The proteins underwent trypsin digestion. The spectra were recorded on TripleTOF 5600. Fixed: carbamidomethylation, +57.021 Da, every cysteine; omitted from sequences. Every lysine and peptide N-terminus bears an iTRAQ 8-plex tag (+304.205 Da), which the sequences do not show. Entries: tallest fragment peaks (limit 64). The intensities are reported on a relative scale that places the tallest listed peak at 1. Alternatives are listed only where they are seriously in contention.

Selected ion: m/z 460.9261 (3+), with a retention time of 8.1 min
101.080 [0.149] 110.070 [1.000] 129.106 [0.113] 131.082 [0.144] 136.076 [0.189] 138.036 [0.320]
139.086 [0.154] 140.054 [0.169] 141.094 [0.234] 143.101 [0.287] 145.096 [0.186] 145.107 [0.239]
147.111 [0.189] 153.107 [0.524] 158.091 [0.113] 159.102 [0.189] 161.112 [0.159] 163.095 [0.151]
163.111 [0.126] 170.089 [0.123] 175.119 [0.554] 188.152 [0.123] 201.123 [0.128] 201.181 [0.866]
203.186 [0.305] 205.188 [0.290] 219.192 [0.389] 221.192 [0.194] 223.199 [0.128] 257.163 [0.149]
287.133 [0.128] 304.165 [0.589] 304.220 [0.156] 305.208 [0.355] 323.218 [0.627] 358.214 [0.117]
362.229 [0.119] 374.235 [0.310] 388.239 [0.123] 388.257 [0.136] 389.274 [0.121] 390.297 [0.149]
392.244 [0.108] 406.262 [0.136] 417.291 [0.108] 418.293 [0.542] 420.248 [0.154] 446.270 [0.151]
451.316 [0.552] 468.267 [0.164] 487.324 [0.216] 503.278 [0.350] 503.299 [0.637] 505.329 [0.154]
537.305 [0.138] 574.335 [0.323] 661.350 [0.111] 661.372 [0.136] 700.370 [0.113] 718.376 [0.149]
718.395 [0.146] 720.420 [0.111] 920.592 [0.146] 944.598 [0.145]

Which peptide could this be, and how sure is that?
LSGTGSAGATVR
Confidence in the match: 99%

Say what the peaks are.
y5+ = 503.299; y1+ = 175.119; b1+ = 418.293; y6+ = 574.335; b2-H2O+ = 487.324; b2+ = 505.329; y4+ = 446.270; y2-NH3+ = 257.163; a1+ = 390.297; y8+ = 718.376; y7+ = 661.372; int(SAGA) = 287.133; y3-NH3+ = 358.214; y1-NH3+ = 158.091; y8-H2O+ = 700.370; b5+ = 720.420

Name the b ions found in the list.
b1, b2 and b5.

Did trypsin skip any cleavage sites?
Zero.

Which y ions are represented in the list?
y1, y4, y5, y6, y7 and y8.

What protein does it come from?
phosphoglucomutase (alpha-D-glucose-1,6-bisphosphate-dependent) (DS421_19g675230, A0A6B9VF09), residues 570 to 581 (not unique: other genes encoding it, 3).